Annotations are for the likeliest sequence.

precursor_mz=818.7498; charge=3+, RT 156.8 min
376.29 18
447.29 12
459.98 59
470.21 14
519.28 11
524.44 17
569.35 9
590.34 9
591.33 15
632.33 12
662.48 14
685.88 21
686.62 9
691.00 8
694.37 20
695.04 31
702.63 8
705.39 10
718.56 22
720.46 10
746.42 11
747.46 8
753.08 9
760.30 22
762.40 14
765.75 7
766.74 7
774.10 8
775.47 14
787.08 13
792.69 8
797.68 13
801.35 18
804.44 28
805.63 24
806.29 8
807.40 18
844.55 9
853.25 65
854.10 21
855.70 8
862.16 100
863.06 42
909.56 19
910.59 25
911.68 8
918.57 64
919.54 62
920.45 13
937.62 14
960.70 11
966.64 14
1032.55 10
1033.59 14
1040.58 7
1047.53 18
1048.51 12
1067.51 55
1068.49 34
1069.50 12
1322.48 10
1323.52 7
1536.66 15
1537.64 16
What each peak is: 376.29 = y1 | 447.29 = y2 | 459.98 = y6 2+ | 632.33 = b4-NH3 | 694.37 = y10 2+ | 762.40 = b5 | 804.44 = y5-NH3 | 909.56 = b6 or b15 2+ | 918.57 = y6 | 960.70 = y15 2+ | 966.64 = b7 | 1032.55 = y7 | 1067.51 = b8 | 1068.49 = b8 13C | 1536.66 = b12 | 1537.64 = b12 13C
Hits:
- (+229.16)-M(+15.99)ASNIFGTPEENPPSW(+3.99)AK(+229.16) | tentative, 45%
Neutral mass: 2453.228 Da

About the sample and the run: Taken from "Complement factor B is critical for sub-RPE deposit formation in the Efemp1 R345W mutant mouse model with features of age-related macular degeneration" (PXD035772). Taxonomy: Mus musculus. The enzyme used for digestion was trypsin. MS instrument: Orbitrap Fusion Lumos | fragmentation: CID. Low-resolution MS/MS; allow 0.5 m/z on fragment masses.